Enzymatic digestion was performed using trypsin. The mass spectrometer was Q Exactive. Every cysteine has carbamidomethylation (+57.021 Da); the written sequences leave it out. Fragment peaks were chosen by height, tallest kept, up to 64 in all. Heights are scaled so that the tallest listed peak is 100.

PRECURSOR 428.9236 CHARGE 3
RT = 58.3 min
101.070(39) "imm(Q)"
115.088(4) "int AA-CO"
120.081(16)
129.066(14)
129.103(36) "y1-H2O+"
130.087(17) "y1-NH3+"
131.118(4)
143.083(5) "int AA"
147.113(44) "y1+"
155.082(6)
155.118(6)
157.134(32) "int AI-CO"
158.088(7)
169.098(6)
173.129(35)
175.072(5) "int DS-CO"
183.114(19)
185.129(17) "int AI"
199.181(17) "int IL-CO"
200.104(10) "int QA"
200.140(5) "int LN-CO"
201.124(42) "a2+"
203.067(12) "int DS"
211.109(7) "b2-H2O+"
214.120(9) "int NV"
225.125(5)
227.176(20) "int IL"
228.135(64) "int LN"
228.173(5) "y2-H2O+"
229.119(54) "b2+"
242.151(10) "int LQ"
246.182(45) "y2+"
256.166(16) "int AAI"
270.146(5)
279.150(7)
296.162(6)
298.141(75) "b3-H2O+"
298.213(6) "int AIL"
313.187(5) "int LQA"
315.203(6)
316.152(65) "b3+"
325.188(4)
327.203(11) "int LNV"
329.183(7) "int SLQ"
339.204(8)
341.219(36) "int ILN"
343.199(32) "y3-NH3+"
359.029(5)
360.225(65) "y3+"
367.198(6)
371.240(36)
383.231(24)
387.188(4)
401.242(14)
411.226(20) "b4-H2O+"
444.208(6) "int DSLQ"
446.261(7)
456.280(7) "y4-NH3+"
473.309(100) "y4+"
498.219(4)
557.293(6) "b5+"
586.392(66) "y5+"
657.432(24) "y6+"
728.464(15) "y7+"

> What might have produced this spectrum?
LDSLQAAILNVK, 99%

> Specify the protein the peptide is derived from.
DegT/DnrJ/EryC1/StrS family aminotransferase (FUT82_08610, A0AAE6IU98, Treponema phagedenis), residues 235 to 246 (other genes whose proteins hold it: 1).

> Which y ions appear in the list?
y1, y2, y3, y4, y5, y6 and y7.